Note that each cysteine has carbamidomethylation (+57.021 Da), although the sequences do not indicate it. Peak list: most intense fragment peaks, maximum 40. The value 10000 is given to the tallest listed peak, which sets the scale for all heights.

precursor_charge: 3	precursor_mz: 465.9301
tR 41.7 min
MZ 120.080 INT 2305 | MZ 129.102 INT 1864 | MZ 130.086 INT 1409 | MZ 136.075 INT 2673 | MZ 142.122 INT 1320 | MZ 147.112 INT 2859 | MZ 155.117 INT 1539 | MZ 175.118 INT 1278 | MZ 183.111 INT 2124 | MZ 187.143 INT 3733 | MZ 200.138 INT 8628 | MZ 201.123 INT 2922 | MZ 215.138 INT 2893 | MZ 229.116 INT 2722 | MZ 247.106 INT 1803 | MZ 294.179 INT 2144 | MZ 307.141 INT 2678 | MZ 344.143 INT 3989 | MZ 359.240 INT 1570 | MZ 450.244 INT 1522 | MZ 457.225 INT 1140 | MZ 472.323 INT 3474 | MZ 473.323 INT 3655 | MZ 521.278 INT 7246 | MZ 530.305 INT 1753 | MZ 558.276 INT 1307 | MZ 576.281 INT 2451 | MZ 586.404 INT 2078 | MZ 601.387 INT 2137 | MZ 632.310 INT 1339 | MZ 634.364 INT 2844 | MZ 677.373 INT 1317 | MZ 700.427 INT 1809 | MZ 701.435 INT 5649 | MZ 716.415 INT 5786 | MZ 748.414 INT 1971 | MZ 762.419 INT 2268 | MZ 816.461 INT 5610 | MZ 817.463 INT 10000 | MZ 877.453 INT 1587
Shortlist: {"HLAQALLQTICK": "90%"}
PTMs: only the fixed ones
Formula: C61H106N18O17S
Error: -1.4 ppm
Share of listed intensity explained: 20%
Bonds covered: 5 of 11
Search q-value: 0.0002
Protein: Integrator complex subunit 5 (ints-5, Q9U267)
Protein's organism: Caenorhabditis elegans
Observed mass: 1394.768 Da
Peak labels:
- 147.11: y1
- 307.14: y2
- 762.42: y6
- 450.24: b4
- 521.28: b5
- 634.36: b6
- 129.10: y1-H2O
- 130.09: y1-NH3
- 632.31: y5-NH3

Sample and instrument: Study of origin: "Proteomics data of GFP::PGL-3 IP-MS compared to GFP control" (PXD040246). This sample is of Caenorhabditis elegans origin. Recorded for this sample: material: embryos; treatment: heat stress (26 °C); extract: GFP-Trap immunoprecipitation. The digesting enzyme was trypsin. MS instrument: Orbitrap Exploris 480 | fragmentation: HCD.